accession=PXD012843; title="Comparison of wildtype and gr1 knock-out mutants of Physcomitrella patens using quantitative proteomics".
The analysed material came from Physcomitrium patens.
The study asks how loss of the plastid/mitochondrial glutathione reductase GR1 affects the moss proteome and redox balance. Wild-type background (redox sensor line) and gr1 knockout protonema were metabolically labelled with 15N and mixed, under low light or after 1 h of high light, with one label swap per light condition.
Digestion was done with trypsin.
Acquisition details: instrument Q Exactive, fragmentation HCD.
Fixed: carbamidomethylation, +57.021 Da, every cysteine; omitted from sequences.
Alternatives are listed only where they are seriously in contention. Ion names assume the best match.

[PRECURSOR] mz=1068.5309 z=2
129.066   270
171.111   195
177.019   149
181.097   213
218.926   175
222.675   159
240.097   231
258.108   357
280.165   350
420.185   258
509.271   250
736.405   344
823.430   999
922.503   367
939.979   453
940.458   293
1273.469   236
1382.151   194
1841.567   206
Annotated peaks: 509.271 y5; 736.405 y8; 823.430 y9; 922.503 y10; 939.979 y19(2+); 258.108 b2; 240.097 b2-H2O; 171.111 GL internal
Best candidate: EQPTVNSTDELVSGGLGFASK - 90%
PTMs: none | Formula: C91H146N24O35 | Calculated monoisotopic mass: 2135.0382 Da | Mass error: +4.2 ppm | Intensity explained: 56% | Backbone bonds with an ion: 5 of 20